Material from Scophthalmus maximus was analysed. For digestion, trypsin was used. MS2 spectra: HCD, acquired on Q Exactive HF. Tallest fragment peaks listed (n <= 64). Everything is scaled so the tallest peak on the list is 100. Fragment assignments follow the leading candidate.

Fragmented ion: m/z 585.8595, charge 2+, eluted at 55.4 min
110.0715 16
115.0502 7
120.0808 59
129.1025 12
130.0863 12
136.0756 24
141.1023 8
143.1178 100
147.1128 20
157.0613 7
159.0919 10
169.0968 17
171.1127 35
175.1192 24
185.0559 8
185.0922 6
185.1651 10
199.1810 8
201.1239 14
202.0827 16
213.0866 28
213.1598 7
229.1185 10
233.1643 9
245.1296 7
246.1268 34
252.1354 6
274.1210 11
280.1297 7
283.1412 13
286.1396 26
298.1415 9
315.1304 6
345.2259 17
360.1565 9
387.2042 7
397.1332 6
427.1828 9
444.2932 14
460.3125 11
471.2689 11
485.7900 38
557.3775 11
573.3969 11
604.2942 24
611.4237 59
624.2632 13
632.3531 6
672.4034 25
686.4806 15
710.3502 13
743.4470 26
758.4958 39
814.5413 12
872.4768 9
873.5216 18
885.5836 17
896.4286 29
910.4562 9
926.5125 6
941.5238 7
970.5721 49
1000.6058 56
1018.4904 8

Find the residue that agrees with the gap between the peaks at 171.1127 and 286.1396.
The interval measures 115.0269 and matches aspartate (D), residue mass 115.0269.

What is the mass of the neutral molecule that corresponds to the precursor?
Evaluating 2 × (m/z − 1.00728) gives 1169.704 Da.

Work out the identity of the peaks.
129.1025 [y1-H2O] | 130.0863 [y1-NH3] | 143.1178 [a2] | 147.1128 [y1] | 171.1127 [b2] | 286.1396 [b3] | 315.1304 [internal DAQ] | 460.3125 [y4] | 573.3969 [y5] | 686.4806 [y6] | 814.5413 [y7] | 885.5836 [y8] | 1000.6058 [y9]

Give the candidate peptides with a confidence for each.
AVDAQLLTLVK, probability 99%
Probable co-eluting peptide: SNPDFPILIR (2+), giving 175.1192 [y1] | 202.0827 [b2] | 611.4237 [y5] | 758.4958 [y6] | 873.5216 [y7] | 970.5721 [y8]